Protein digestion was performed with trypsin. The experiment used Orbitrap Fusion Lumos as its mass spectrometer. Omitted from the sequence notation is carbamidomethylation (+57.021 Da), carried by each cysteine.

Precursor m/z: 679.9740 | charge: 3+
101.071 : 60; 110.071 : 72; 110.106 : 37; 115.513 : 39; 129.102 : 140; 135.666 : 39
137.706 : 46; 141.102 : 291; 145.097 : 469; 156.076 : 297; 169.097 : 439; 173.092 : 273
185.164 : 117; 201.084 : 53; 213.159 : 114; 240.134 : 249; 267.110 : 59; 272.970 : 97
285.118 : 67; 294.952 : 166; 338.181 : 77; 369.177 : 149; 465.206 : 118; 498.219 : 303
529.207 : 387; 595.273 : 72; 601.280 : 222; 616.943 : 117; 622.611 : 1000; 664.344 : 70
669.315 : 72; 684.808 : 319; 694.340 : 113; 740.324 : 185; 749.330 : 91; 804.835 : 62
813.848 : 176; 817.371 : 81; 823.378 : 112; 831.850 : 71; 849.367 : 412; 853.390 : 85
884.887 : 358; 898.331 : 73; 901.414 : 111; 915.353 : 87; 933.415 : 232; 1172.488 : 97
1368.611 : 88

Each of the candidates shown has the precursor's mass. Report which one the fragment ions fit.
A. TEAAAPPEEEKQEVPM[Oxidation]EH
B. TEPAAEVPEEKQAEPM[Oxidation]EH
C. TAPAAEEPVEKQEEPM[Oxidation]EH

Best fit: C

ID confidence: almost certain, 99%
Matched peaks:
101.071  imm. Q
110.071  imm. H
141.102  internal AP-28
145.097  a2
156.076  y1
169.097  internal AP
173.092  b2
240.134  internal APA
267.110  y2-18
285.118  y2
369.177  internal PAAE
465.206  y4-64
498.219  internal PAAEE
529.207  y4
595.273  internal PAAEEP
622.611  y16^3+
684.808  y11^2+
740.324  y12-18^2+
749.330  y12^2+
813.848  y13^2+
817.371  y14-64^2+
849.367  y14^2+
884.887  y15^2+
898.331  y7-17
901.414  y16-64^2+
915.353  y7
933.415  y16^2+
1172.488  y9
1368.611  y11